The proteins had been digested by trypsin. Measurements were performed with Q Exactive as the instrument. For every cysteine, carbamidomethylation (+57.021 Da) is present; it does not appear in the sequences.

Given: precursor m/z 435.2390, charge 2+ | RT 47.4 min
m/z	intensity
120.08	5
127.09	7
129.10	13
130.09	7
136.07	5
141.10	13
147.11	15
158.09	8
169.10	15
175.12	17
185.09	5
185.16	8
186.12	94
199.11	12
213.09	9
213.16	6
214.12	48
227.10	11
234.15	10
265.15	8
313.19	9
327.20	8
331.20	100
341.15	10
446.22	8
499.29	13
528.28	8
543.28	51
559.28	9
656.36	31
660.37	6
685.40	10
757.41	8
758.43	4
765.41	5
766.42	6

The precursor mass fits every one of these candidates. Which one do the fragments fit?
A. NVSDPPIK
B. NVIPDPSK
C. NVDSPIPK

Best fit: B
The matched b and y ions number 3 for A, 8 for B and 3 for C.

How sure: 99%
Ions assigned: [(147.11, "y1"), (234.15, "y2"), (331.20, "y3"), (446.22, "y4"), (543.28, "y5"), (656.36, "y6"), (214.12, "b2"), (327.20, "b3"), (129.10, "y1-H2O"), (130.09, "y1-NH3"), (313.19, "y3-H2O"), (186.12, "a2"), (185.09, "int. PS"), (185.16, "int. VI-CO"), (213.09, "int. PD"), (213.16, "int. VI")]